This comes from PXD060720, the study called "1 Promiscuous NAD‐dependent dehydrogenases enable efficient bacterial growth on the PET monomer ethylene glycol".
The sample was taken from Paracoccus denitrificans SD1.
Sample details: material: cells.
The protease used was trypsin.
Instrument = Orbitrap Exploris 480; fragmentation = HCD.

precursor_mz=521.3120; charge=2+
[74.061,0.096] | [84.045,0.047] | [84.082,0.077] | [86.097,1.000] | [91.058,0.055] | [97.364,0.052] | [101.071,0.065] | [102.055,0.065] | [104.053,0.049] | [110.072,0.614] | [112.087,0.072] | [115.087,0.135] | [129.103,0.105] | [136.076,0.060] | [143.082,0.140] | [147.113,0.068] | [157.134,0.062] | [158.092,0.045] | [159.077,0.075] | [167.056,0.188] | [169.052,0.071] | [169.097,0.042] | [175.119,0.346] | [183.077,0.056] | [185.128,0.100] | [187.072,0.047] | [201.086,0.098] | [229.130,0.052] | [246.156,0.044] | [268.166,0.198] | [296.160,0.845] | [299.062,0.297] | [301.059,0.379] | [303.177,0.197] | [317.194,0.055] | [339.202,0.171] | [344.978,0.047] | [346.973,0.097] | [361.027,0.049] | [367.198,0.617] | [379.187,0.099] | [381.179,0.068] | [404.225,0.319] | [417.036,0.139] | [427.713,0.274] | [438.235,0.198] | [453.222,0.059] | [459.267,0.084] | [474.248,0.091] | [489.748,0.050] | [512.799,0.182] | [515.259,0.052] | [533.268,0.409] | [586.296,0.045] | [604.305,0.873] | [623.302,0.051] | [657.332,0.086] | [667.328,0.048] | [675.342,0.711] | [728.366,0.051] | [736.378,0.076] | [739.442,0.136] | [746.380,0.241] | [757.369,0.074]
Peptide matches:
  RVQLIEQR, 40%
Measured neutral mass: 1040.609 Da
Explained peaks:
[74.061,0.096] <unassigned> | [84.045,0.047] <E-H2O immonium> | [84.082,0.077] <unassigned> | [86.097,1.000] <L/I immonium> | [91.058,0.055] <unassigned> | [97.364,0.052] <unassigned> | [101.071,0.065] <Q immonium> | [102.055,0.065] <E immonium> | [104.053,0.049] <unassigned> | [110.072,0.614] <unassigned> | [112.087,0.072] <R-NH3 immonium> | [115.087,0.135] <unassigned> | [129.103,0.105] <unassigned> | [136.076,0.060] <unassigned> | [143.082,0.140] <unassigned> | [147.113,0.068] <unassigned> | [157.134,0.062] <unassigned> | [158.092,0.045] <y1-NH3> | [159.077,0.075] <unassigned> | [167.056,0.188] <unassigned> | [169.052,0.071] <unassigned> | [169.097,0.042] <unassigned> | [175.119,0.346] <y1> | [183.077,0.056] <unassigned> | [185.128,0.100] <unassigned> | [187.072,0.047] <unassigned> | [201.086,0.098] <unassigned> | [229.130,0.052] <unassigned> | [246.156,0.044] <unassigned> | [268.166,0.198] <unassigned> | [296.160,0.845] <unassigned> | [299.062,0.297] <unassigned> | [301.059,0.379] <unassigned> | [303.177,0.197] <y2> | [317.194,0.055] <unassigned> | [339.202,0.171] <unassigned> | [344.978,0.047] <unassigned> | [346.973,0.097] <unassigned> | [361.027,0.049] <unassigned> | [367.198,0.617] <unassigned> | [379.187,0.099] <unassigned> | [381.179,0.068] <unassigned> | [404.225,0.319] <unassigned> | [417.036,0.139] <unassigned> | [427.713,0.274] <unassigned> | [438.235,0.198] <unassigned> | [453.222,0.059] <unassigned> | [459.267,0.084] <unassigned> | [474.248,0.091] <unassigned> | [489.748,0.050] <unassigned> | [512.799,0.182] <parent-NH3++> | [515.259,0.052] <unassigned> | [533.268,0.409] <unassigned> | [586.296,0.045] <unassigned> | [604.305,0.873] <unassigned> | [623.302,0.051] <unassigned> | [657.332,0.086] <unassigned> | [667.328,0.048] <unassigned> | [675.342,0.711] <unassigned> | [728.366,0.051] <unassigned> | [736.378,0.076] <unassigned> | [739.442,0.136] <b6> | [746.380,0.241] <unassigned> | [757.369,0.074] <unassigned>